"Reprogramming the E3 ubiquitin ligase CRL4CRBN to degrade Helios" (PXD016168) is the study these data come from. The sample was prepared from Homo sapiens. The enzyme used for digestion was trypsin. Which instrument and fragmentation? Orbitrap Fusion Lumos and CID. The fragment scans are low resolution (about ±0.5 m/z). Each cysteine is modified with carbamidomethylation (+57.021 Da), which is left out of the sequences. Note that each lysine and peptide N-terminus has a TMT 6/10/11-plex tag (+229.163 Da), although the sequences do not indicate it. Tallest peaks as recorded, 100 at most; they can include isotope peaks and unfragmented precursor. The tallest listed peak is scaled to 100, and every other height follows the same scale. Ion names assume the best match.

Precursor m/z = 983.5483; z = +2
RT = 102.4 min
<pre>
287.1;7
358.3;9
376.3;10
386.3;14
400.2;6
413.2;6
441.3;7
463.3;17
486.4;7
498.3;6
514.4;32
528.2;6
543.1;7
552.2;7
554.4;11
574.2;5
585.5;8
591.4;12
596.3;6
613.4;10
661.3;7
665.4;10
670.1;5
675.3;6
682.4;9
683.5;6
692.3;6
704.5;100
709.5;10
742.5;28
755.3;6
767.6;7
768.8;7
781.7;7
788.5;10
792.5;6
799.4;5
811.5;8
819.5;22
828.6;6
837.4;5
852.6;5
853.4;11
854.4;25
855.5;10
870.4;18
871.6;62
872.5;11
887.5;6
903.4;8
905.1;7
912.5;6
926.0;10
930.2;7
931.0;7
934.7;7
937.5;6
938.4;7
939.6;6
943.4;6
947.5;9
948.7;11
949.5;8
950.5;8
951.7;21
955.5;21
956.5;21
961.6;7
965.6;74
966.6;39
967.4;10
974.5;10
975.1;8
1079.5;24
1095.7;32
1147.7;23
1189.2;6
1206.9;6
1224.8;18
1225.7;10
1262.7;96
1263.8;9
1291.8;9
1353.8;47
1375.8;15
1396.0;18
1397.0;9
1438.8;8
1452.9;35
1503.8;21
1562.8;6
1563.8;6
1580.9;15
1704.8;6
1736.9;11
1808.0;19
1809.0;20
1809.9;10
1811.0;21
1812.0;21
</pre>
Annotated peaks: y1 = 376.3, y2 = 463.3, y3 = 591.4, y4 = 704.5, y5 = 819.5, y7 = 1095.7, y8 = 1224.8, y9 = 1353.8, y10 = 1452.9, y11 = 1580.9, b1 = 287.1, b2 = 386.3, b3 = 514.4, b4 = 613.4, b5 = 742.5, b6 = 871.6, b8 = 1147.7, b9 = 1262.7, b10 = 1375.8, b11 = 1503.8, y6-NH3 = 965.6, b4-NH3 = 596.3, b6-H2O = 853.4, b6-NH3 = 854.4, a3 = 486.4, a4 = 585.5, a2 or y1-H2O = 358.3, precursor-H2O++ = 974.5, b6-NH3 isotope = 855.5, b6 isotope = 872.5, y6-NH3 isotope = 966.6, y8 isotope = 1225.7, b9 isotope = 1263.8
Suggested sequence: GVQVEEIYDLQSK
Confidence in the match: high
Elemental formula: C82[13C]8H146N18[15N]2O28; Monoisotopic mass: 1965.0825 Da; Explained intensity: 58%; Bonds covered: 11 of 12; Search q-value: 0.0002; Protein: Ubiquitin carboxyl-terminal hydrolase BAP1 (BAP1, Q92560); Residues: 26-38; Protein's organism: Homo sapiens; Observed mass: 1965.082 Da